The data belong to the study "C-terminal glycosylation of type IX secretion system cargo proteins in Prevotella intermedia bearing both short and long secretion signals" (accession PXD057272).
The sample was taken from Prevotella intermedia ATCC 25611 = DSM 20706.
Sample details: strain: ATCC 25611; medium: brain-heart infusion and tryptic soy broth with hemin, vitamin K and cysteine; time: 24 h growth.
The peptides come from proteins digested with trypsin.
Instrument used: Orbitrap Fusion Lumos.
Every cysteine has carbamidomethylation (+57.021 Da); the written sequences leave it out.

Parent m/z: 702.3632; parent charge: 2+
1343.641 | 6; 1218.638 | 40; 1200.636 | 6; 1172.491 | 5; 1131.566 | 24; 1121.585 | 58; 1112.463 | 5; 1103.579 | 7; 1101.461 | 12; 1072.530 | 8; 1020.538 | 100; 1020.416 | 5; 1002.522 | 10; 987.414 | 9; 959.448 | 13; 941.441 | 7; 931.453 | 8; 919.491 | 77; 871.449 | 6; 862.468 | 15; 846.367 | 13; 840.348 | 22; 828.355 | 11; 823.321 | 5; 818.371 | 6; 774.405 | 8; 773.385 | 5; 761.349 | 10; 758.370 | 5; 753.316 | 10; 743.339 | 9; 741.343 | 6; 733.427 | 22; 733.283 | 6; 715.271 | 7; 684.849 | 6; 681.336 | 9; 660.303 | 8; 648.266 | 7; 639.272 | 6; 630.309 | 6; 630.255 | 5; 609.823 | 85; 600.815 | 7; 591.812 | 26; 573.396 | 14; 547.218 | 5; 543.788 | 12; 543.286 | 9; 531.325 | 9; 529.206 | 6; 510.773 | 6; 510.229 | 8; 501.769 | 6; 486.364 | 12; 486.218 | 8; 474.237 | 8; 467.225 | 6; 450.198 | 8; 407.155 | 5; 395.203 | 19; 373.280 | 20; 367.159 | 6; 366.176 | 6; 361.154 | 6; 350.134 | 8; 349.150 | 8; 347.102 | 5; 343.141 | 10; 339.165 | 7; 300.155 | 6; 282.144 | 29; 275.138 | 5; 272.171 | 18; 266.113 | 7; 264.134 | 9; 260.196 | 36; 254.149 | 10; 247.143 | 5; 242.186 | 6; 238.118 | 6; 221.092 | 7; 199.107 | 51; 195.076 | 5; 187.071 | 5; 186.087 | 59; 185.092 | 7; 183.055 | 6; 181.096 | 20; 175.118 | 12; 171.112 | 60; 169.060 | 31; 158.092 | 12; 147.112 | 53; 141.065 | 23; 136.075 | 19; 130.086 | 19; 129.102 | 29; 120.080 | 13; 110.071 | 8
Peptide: ANPTTGECSLLIK (prob. 0.99)
Elemental formula: C59H102N16O21S | Theoretical neutral mass: 1402.7126 Da | Mass error: -0.5 ppm | Intensity explained: 63% | Backbone bonds with an ion: 11 of 12 | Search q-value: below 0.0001 | Order taken from the database: A1-N2
Interpreted peaks:
1020.54  y9
609.82  y11 2+
919.49  y8
171.11  int(PT-CO)
186.09  b2
1121.59  y10
147.11  y1
199.11  int(PT)
1218.64  y11
260.20  y2
169.06  b2-NH3
282.14  int(PTT-H2O)
129.10  y1-H2O
733.43  y6
373.28  y3
181.10  int(PT-H2O)
130.09  y1-NH3
862.47  y7
573.40  y5
158.09  a2
486.36  y4
1002.52  y9-H2O
343.14  int(CSL-H2O)
474.24  int(CSLL)
486.22  int(PTTGE)
266.11  b3-NH3
600.82  y11-H2O 2+
1103.58  y10-H2O
366.18  b4-H2O
467.23  b5-H2O
242.19  y2-H2O
367.16  b4-NH3
510.77  y9 2+
501.77  y9-H2O 2+
361.15  int(CSL)
1200.64  y11-H2O
300.16  int(PTT)
187.07  int(GE)
347.10  int(GEC)